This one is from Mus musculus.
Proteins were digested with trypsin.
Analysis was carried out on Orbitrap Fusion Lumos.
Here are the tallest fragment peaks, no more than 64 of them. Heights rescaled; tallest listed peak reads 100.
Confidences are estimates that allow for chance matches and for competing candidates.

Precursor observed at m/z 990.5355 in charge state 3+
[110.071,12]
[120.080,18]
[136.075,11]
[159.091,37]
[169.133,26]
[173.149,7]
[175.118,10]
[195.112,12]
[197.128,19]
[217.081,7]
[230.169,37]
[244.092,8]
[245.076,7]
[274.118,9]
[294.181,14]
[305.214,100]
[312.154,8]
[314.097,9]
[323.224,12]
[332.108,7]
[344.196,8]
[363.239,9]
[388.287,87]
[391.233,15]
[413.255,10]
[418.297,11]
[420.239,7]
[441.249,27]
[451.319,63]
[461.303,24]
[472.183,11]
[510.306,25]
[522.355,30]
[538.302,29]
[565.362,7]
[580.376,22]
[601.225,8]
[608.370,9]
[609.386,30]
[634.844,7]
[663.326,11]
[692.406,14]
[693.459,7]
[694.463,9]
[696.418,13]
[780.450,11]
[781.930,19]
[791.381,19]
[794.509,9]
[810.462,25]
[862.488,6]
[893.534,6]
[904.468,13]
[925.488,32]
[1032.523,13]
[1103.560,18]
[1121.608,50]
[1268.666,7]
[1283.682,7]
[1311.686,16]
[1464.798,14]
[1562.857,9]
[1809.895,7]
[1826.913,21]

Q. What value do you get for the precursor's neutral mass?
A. Taking the proton mass 1.00728 off the m/z and then multiplying by 3 gives 2968.585 Da.

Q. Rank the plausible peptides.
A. EDSWTLFK[+304.2071]PPPVFPVDNSSAK[+304.2071] (very high)

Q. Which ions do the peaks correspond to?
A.
451.319: y1 +K[+304.2071]
522.355: y2 +A
609.386: y3 +S
696.418: y4 +S
810.462: y5 +N
925.488: y6 +D
1121.608: y8 +PV
1268.666: y9 +F
634.844: y9(2+)
1464.798: y11 +PV
245.076: b2 +ED
332.108: b3 +S
1311.686: b8
314.097: b3-18
601.225: b5-18
217.081: a2
294.181: internal-PPV
312.154: internal-PVD
344.196: internal-PVF
391.233: internal-PPPV
441.249: internal-PPVF
538.302: internal-PPPVF
693.459: internal-LFK[+304.2071]
794.509: internal-TLFK[+304.2071]
120.080: imm. F
159.091: imm. W
305.214: intact tag

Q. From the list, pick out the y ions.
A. y1, y2, y3, y4, y5, y6, y8, y9 and y11.

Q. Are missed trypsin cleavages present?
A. None present.

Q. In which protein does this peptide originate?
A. FMR1-interacting protein NUFIP2 (Nufip2, Q5F2E7), residues 331 to 351.

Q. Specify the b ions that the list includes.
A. b2, b3 and b8.